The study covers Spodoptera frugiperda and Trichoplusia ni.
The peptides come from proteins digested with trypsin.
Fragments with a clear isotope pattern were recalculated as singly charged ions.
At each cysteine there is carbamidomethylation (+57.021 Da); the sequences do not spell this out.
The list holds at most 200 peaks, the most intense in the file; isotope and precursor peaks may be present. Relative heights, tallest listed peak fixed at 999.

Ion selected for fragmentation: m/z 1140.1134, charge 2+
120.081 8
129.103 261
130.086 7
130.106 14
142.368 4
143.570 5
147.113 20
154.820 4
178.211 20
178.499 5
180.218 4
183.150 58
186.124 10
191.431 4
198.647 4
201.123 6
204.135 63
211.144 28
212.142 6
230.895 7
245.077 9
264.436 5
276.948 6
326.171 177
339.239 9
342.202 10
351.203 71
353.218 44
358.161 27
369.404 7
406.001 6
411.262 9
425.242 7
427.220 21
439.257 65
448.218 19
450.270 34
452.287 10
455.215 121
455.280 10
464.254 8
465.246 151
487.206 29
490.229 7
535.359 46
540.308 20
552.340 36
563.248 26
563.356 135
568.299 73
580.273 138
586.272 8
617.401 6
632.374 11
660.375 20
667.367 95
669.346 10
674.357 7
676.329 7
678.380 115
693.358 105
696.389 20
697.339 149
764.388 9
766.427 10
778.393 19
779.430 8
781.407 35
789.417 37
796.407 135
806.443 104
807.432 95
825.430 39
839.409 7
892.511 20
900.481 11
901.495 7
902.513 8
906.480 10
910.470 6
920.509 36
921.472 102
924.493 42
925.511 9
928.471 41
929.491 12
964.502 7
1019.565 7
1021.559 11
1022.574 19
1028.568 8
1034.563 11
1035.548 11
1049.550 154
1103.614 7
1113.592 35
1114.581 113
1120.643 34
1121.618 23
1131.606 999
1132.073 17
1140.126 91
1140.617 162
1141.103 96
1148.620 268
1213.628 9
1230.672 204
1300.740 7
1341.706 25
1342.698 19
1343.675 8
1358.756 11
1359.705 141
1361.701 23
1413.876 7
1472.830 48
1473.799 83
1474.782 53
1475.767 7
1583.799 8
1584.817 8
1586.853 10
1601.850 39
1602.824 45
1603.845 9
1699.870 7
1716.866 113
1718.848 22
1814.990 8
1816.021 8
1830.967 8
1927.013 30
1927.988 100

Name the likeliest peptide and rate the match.
(pyro)-QLKPIDELEVPLDLLDNFGK
Assignment confidence: 99%
Other possibilities: none

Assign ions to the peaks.
120.081 → imm. F
129.103 → y1-H2O
130.086 → y1-NH3
130.106 → y1-H2O isotope
147.113 → y1
183.150 → internal PI-CO
186.124 → y2-H2O
204.135 → y2
211.144 → internal PI
245.077 → internal DE
326.171 → internal PID
339.239 → internal LKP
342.202 → internal LEV
351.203 → y3
353.218 → b3
358.161 → internal IDE
425.242 → internal VPLD
439.257 → internal LEVP
448.218 → y4-NH3
450.270 → b4
455.215 → internal PIDE
465.246 → y4
487.206 → internal DELE
490.229 → internal LDNF
535.359 → a5
552.340 → internal PLDLL
563.248 → y5-NH3
563.356 → b5
568.299 → internal PIDEL
580.273 → y5
660.375 → b6-H2O
667.367 → internal PLDLLD
676.329 → y6-NH3
678.380 → b6
693.358 → y6
697.339 → internal PIDELE
779.430 → a7
789.417 → b7-H2O
806.443 → y7
807.432 → b7
892.511 → a8
906.480 → y16-H2O++
920.509 → b8
921.472 → y8
1021.559 → a9
1034.563 → y9
1049.550 → b9
1113.592 → y10-H2O
1114.581 → y10-NH3
1131.606 → y10
1148.620 → b10
1230.672 → y11
1358.756 → b12
1359.705 → y12
1473.799 → b13
1586.853 → b14
1601.850 → y14
1716.866 → y15
1814.990 → b16
1927.013 → y17

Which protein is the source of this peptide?
Large ribosomal subunit protein mL40 (LOC113504897, A0A7E5WSC2, Trichoplusia ni), residues 82 to 101.

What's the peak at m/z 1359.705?
What appears at m/z 1359.705 is y12, namely the last 12 residues (EVPLDLLDNFGK), charge 1+.